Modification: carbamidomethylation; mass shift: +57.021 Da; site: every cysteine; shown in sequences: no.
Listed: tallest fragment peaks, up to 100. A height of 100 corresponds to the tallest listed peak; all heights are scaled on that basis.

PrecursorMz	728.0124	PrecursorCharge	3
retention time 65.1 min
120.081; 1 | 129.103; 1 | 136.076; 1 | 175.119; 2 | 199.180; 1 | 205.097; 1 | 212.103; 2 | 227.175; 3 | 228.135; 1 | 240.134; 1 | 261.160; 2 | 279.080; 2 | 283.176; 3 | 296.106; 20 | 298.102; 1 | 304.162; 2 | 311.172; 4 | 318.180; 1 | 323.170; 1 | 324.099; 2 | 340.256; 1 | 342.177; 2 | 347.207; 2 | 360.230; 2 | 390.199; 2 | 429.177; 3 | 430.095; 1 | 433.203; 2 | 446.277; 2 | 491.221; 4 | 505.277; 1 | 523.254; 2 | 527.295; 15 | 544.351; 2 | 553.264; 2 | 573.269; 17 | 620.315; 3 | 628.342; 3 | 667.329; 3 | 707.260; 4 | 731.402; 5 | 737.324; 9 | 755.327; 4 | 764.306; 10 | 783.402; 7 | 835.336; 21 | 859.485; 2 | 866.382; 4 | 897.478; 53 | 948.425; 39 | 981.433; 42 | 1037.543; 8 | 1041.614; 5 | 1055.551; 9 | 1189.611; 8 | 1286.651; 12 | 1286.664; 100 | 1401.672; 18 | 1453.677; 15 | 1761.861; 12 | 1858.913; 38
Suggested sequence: CYPGGVFDPLKLASEDEER - 99%
PTMs: only the fixed ones
Chemical formula: C95H144N24O33S
Monoisotopic mass: 2181.0048 Da
Bond coverage: 11 of 18
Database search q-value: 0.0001
Precursor neutral mass: 2181.015 Da
Stretches of unproven order: C1-Y2, G4-F7, L10-K11, S14-D16
Fragment matches: 120.081 is immonium F, 136.076 is immonium Y, 175.119 is y1, 212.103 is internal PGG, 296.106 is a2, 304.162 is y2, 311.172 is internal PGGV, 324.099 is b2, 433.203 is y3, 573.269 is internal PGGVFD, 764.306 is y6, 835.336 is y7, 948.425 is y8, 1189.611 is y10, 1286.664 is y11, 1401.672 is y12, 1761.861 is y16, 1858.913 is y17

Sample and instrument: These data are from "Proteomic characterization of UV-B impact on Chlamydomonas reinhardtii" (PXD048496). Origin (species): Chlamydomonas reinhardtii. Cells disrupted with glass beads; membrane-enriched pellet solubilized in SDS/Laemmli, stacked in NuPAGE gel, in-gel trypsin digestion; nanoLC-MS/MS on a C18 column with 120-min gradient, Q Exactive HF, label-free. Recorded for this sample: material: cells, membrane-enriched pellet; treatment: control (UV-B blocked); time: 16 h; medium: High Salt Medium. Digestion was done with trypsin. The instrument was Q Exactive HF.